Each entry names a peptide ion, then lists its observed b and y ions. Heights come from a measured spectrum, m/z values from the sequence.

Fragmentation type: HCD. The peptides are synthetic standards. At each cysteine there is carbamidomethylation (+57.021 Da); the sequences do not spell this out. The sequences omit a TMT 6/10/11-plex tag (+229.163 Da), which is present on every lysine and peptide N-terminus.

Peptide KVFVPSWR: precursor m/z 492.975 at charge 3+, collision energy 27
175.119; 0.77 [y1]
294.218; 0.37 [b1 2+]
343.752; 0.38 [b2 2+]
417.286; 0.80 [b3 2+]
466.820; 1.00 [b4 2+]
545.283; 0.67 [y4]
558.863; 0.87 [b6 2+]
644.352; 0.15 [y5]
651.902; 0.21 [b7 2+]
791.420; 0.19 [y6]
890.488; 0.14 [y7]

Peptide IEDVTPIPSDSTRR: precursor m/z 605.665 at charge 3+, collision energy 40
175.119; 0.36 [y1]
260.154; 0.21 [y4 2+]
317.667; 0.02 [y5 2+]
331.220; 0.02 [y2]
343.254; 0.12 [b1]
361.183; 0.02 [y6 2+]
409.709; 0.40 [y7 2+]
466.251; 0.02 [y8 2+]
472.297; 0.12 [b2]
514.778; 0.05 [y9 2+]
519.300; 0.09 [y4]
587.324; 1.00 [b3]
614.836; 0.02 [y11 2+]
634.327; 0.01 [y5]
686.392; 0.44 [b4]
721.359; 0.03 [y6]
787.440; 0.43 [b5]
818.411; 0.13 [y7]
884.493; 0.02 [b6]
997.577; 0.02 [b7]
1028.548; 0.01 [y9]

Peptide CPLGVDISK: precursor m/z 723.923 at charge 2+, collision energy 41
376.276; 0.67 [y1]
390.201; 1.00 [b1]
463.308; 0.46 [y2]
487.254; 0.10 [b2]
576.392; 0.50 [y3]
600.338; 0.15 [b3]
657.359; 0.28 [b4]
691.419; 0.27 [y4]
756.428; 0.07 [b5]
847.509; 0.22 [y6]
871.455; 0.33 [b6]
960.593; 0.06 [y7]
1057.646; 0.25 [y8]
1071.571; 0.05 [b8]

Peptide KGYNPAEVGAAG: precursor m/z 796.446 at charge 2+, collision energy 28
147.076; 0.03 [y2]
218.114; 0.01 [y3]
275.135; 0.02 [y4]
374.203; 0.05 [y5]
545.326; 0.17 [b6 2+]
587.428; 0.02 [b1]
609.848; 0.97 [b7 2+]
659.382; 0.74 [b8 2+]
671.336; 0.04 [y8]
687.893; 0.80 [b9 2+]
723.411; 1.00 [b10 2+]
758.930; 0.58 [b11 2+]
807.513; 0.02 [b3]
921.556; 0.11 [b4]
1089.646; 0.04 [b6]
1218.688; 0.08 [b7]
1317.757; 0.02 [b8]

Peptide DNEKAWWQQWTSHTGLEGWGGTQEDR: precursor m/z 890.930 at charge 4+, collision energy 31
175.119; 0.55 [y1]
345.197; 0.11 [b1]
508.792; 0.21 [b5 2+]
601.832; 0.30 [b6 2+]
694.872; 0.24 [b7 2+]
703.321; 0.14 [y13 2+]
705.316; 0.23 [y6]
719.362; 0.20 [b13 3+]
753.045; 0.38 [b14 3+]
758.901; 0.27 [b8 2+]
762.338; 0.76 [y7]
772.052; 0.55 [b15 3+]
809.746; 0.44 [b16 3+]
822.930; 0.52 [b9 2+]
852.761; 1.00 [b17 3+]
871.768; 0.44 [b18 3+]
915.970; 0.27 [b10 2+]
948.417; 0.30 [y8]
966.494; 0.42 [b11 2+]
1005.438; 0.97 [y9]
1010.010; 0.52 [b12 2+]
1078.539; 0.23 [b13 2+]
1129.534; 0.33 [b25 3+]
1134.481; 0.70 [y10]
1304.587; 1.00 [y12]
1405.634; 0.44 [y13]

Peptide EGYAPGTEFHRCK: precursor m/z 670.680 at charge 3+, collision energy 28
346.707; 0.06 [y3 2+]
359.213; 0.44 [b1]
376.276; 0.31 [y1]
415.237; 0.10 [y4 2+]
416.234; 0.27 [b2]
488.771; 0.42 [y5 2+]
536.306; 0.48 [y2]
579.298; 0.61 [b3]
632.327; 0.04 [y8 2+]
650.335; 1.00 [b4]
680.853; 0.61 [y9 2+]
716.372; 0.27 [y10 2+]
737.867; 0.12 [b11 2+]
797.904; 0.06 [y11 2+]
826.414; 0.44 [y12 2+]
905.457; 0.14 [b7]
1034.499; 0.34 [b8]
1181.568; 0.17 [b9]
1318.627; 0.07 [b10]
1360.699; 0.35 [y9]